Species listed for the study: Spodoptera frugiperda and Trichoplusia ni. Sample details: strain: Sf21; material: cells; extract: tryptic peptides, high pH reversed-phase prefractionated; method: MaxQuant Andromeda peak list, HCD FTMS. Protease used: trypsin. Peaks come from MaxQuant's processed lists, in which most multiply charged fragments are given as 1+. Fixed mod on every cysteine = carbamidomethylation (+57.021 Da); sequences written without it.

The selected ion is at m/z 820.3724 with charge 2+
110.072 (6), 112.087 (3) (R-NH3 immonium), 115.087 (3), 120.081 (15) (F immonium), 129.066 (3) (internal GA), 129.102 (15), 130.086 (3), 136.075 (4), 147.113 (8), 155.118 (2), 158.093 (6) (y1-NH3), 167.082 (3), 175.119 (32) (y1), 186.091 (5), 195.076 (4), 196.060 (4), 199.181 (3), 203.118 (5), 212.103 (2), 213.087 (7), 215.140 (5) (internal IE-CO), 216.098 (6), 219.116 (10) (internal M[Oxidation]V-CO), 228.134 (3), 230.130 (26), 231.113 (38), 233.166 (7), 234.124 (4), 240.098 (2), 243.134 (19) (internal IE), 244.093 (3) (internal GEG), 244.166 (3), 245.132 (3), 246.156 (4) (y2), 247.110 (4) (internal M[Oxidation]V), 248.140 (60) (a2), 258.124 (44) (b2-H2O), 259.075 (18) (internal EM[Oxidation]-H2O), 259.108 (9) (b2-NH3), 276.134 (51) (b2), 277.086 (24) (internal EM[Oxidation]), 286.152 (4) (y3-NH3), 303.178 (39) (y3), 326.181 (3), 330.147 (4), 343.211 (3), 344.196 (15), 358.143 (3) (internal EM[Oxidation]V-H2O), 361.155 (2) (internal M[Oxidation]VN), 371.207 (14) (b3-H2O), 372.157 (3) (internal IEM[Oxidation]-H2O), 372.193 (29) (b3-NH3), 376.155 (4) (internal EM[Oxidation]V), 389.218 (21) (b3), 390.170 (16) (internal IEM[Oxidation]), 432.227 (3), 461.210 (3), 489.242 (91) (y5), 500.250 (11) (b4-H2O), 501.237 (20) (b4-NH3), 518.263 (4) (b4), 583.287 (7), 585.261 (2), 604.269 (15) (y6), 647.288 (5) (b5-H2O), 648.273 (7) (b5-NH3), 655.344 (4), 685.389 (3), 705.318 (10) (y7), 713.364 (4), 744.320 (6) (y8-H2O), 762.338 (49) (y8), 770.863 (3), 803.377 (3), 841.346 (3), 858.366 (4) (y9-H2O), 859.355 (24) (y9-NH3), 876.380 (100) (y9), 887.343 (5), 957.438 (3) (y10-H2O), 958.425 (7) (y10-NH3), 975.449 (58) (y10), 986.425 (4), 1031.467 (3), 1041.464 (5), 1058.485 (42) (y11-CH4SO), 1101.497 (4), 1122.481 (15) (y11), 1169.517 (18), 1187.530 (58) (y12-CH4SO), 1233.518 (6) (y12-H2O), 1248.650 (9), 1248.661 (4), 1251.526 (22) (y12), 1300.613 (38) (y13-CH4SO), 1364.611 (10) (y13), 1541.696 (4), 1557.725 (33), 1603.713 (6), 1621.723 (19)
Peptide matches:
1) QFIEM[Oxidation]VNGTDGEGAR, firm
Modified residues: oxidation on M5
Chemical formula: C67H106N20O26S
Precursor mass error: -0.3 ppm
Matched intensity: 76%
Cleavages seen: 12 of 14
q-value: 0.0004
Protein's organism: Spodoptera frugiperda
Observed mass: 1638.730 Da